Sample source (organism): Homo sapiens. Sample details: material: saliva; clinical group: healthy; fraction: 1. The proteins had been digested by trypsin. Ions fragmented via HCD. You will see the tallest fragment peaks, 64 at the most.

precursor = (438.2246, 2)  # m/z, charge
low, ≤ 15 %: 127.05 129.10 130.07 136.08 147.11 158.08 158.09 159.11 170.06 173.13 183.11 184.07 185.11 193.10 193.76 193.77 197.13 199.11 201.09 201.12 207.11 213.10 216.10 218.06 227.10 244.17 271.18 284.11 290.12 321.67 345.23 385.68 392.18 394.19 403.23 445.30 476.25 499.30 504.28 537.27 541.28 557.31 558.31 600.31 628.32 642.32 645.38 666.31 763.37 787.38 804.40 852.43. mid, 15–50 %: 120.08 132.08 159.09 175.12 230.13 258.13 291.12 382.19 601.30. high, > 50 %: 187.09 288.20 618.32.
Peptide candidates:
1. AWNTN(deam)LR [0.99]
Elemental formula: C38H58N12O12
Theoretical neutral mass: 874.4297 Da
Precursor error: +5.6 ppm
Backbone bonds with an ion: 6 of 6
Source protein: Ammonium transporter Rh type C (RHCG, Q9UBD6)
Taxon: Homo sapiens
Observed mass: 874.435 Da
Stretches of unproven order: none
Matched peaks: y1 175.12; y2 288.20; y3 403.23; y4 504.28; y5 618.32; y6 804.40; b2 258.13; y1-NH3 158.09; y2-NH3 271.18; y5-H2O 600.31; y5-NH3 601.30; y6-NH3 787.38; y6-NH3 2+ 394.19; a2 230.13; internal-NT 216.10; W immonium 159.09